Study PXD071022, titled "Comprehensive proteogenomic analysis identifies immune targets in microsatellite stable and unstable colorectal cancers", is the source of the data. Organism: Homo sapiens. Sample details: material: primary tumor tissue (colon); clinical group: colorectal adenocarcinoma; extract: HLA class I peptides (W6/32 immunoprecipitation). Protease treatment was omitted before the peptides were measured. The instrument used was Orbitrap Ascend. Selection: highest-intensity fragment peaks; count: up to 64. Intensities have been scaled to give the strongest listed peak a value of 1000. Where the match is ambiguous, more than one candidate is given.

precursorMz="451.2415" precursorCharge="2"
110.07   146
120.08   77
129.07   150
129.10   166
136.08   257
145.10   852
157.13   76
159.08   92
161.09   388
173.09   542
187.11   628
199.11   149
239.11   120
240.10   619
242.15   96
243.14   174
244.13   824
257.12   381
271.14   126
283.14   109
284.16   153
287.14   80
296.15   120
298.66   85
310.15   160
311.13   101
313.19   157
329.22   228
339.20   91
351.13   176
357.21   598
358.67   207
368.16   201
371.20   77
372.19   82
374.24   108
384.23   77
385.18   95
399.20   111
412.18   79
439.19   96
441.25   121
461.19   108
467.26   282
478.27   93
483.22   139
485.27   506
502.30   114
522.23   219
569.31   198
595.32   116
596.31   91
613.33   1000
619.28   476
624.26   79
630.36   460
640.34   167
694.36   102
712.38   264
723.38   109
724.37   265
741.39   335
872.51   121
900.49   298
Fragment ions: 161.09 (y2 +AA) | 173.09 (b2 +TA) | 244.13 (b3 +A) | 357.21 (b4 +L) | 485.27 (b5 +Q) | 613.33 (b6 +Q) | 741.39 (b7 +Q) | 271.14 (y3-H2O) | 399.20 (y4-H2O) | 339.20 (b4-H2O) | 467.26 (b5-H2O) | 595.32 (b6-H2O) | 596.31 (b6-NH3) | 723.38 (b7-H2O) | 724.37 (b7-NH3) | 145.10 (a2) | 329.22 (a4) | 242.15 (int. LQ) | 257.12 (int. QQ) | 313.19 (int. ALQ) | 384.23 (int. AALQ) | 385.18 (int. QQQ) | 441.25 (int. ALQQ)
Peptide call: TAALQQQAA
Estimated probability: 99%
Modified residues: none
Precursor error: +2.2 ppm
Backbone bonds with an ion: 6 of 8
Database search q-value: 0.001
From protein: Cell division cycle and apoptosis regulator protein 1 (CCAR1, Q8IX12)
Neutral mass: 900.468 Da
Looks chimeric with: DATHPPPPA (2+, m/z 451.72): 187.11 (y2) | 284.16 (y3) | 478.27 (y5) | 522.23 (b5) | 619.28 (b6)